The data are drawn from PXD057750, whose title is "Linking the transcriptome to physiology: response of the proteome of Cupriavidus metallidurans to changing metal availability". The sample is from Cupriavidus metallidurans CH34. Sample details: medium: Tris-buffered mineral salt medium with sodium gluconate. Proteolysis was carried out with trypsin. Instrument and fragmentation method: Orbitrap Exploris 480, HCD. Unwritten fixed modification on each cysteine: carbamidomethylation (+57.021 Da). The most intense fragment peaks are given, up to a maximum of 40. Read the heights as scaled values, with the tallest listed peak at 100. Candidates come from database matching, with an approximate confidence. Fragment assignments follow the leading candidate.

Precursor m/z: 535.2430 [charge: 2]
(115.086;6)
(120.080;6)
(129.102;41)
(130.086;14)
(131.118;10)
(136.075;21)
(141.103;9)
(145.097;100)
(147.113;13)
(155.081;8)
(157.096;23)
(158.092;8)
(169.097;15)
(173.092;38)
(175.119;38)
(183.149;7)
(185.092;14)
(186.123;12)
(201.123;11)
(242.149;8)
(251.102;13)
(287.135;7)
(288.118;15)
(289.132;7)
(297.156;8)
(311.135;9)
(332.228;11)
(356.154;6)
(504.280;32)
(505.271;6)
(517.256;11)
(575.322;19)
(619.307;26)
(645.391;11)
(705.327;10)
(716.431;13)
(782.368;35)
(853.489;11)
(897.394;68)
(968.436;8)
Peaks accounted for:
136.075  imm(Y)
145.097  a_2
155.081  b_2-H2O
158.092  y_1-NH3
173.092  b_2
175.119  y_1
201.123  SL internal
287.135  y_2-NH3
288.118  b_3
504.280  y_4
619.307  y_5
782.368  y_6
897.394  y_7
968.436  y_8
Assignment: TADYDSLER
Match confidence: 99%
Mods: none
Calculated mass: 1068.4724 Da
Intensity explained: 57%
Backbone bonds with an ion: 6 of 8
From protein: Carboxypeptidase G2 (CPDG2) (Rmet_0024, Q1LSG6)
Position in protein: 310-318
Taxon: Cupriavidus metallidurans
Precursor neutral mass: 1068.471 Da
Order not shown by the fragments: S6-E8